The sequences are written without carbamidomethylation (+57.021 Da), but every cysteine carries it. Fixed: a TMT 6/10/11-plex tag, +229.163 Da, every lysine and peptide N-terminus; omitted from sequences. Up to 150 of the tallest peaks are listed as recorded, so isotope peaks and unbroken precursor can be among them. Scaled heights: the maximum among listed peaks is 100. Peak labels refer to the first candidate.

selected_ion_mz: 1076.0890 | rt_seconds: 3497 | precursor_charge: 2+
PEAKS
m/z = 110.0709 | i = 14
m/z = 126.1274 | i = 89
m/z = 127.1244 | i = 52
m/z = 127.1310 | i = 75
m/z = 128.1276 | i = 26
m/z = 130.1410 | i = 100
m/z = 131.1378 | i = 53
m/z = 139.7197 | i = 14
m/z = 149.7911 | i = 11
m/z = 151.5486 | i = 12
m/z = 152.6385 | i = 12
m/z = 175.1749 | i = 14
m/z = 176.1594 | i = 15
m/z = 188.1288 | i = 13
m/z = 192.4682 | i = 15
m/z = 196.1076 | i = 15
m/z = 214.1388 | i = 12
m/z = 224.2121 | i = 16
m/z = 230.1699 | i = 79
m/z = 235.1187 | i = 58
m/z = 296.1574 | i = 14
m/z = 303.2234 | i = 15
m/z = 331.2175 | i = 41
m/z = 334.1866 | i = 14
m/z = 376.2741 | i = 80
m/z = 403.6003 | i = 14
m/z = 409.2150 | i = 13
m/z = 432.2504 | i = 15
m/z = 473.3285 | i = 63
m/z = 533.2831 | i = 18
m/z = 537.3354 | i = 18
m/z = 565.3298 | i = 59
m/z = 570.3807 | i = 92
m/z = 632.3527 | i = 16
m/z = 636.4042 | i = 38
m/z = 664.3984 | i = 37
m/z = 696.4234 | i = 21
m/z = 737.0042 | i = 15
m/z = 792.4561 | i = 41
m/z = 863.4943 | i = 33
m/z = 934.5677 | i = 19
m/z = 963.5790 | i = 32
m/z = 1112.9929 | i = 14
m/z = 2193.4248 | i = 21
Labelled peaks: 376.2741 -> y1; 473.3285 -> y2; 570.3807 -> y3; 331.2175 -> b1; 565.3298 -> b3; 664.3984 -> b4; 792.4561 -> b5; 863.4943 -> b6; 696.4234 -> y5-H3PO4; 963.5790 -> y8-H3PO4; 303.2234 -> a1; 537.3354 -> a3; 636.4042 -> a4; 235.1187 -> internal-PH; 334.1866 -> internal-PHV; 533.2831 -> internal-PHVQA; 632.3527 -> internal-PHVQAV; 110.0709 -> Imm-H; 230.1699 -> whole tag; 126.1274 -> reporter; 127.1244 -> reporter; 127.1310 -> reporter; 128.1276 -> reporter; 130.1410 -> reporter; 131.1378 -> reporter
Top candidate: TPHVQAVQGPLGS(+79.97)PPK (99%)
PTMs: phosphorylation on S13
Chemical formula: C88[13C]8H158N23[15N]2O28P
Error: -0.9 ppm
Bonds covered: 8 of 15
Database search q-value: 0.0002
Species: Homo sapiens
Observed mass: 2150.163 Da
Stretches of unproven order: P2-H3, V7-S13

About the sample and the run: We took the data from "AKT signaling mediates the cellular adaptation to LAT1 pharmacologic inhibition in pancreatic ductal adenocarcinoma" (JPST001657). The specimen is from Homo sapiens. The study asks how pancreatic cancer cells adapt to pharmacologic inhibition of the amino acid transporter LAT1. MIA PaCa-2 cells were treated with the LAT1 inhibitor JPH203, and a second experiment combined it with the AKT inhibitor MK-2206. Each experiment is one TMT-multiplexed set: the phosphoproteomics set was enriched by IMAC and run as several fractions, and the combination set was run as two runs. Peptides were produced with trypsin as the protease. The peptides were measured on Q Exactive.